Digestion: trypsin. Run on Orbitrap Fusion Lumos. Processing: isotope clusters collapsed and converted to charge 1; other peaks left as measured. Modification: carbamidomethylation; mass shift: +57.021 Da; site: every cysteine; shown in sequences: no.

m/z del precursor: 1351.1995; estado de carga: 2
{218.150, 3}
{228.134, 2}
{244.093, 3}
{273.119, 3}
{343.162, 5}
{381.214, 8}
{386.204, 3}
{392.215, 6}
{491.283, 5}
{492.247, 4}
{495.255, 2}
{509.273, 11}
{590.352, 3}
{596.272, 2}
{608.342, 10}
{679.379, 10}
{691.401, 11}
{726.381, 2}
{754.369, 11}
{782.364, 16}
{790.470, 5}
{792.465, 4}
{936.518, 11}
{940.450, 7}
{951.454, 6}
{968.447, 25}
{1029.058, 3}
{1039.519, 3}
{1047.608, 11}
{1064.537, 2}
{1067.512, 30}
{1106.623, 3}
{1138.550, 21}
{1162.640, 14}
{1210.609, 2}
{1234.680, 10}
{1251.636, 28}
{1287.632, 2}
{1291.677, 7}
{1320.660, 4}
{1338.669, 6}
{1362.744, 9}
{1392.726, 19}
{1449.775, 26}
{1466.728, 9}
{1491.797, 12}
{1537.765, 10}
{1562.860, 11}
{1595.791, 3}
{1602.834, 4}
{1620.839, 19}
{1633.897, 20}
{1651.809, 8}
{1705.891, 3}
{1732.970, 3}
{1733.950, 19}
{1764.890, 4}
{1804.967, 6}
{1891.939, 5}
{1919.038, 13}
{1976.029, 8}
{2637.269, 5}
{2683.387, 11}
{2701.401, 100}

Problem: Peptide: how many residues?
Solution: Number of residues: 28.

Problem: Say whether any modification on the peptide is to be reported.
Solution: No, nothing to report.

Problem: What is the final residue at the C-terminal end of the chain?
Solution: It is lysine (K).

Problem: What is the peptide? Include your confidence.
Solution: VDGAVGNLGNAIEVTEDGSIVTVVSSAK (99%)

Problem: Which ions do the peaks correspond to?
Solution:
- 218.150: y2
- 228.134: int(GAV)
- 244.093: int(DGA)
- 343.162: b4
- 392.215: y4
- 491.283: y5
- 590.352: y6
- 596.272: b7-NH3
- 691.401: y7
- 726.381: b8
- 790.470: y8
- 951.454: b11-NH3
- 1047.608: y11
- 1064.537: b12-NH3
- 1162.640: y12
- 1210.609: b13
- 1291.677: y13
- 1392.726: y14
- 1491.797: y15
- 1602.834: y16-H2O
- 1620.839: y16
- 1804.967: y18
- 1976.029: y20
- 2701.401: prec

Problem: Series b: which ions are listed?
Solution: b4, b8 and b13.

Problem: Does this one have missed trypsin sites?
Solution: Missed sites: 0.

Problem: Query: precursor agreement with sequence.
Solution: Taking 1351.1982 as the calculated m/z, the error equals +1.0 ppm.

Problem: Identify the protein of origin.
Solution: Large ribosomal subunit protein eL22B (RPL22B, P56628), residues 43 to 70.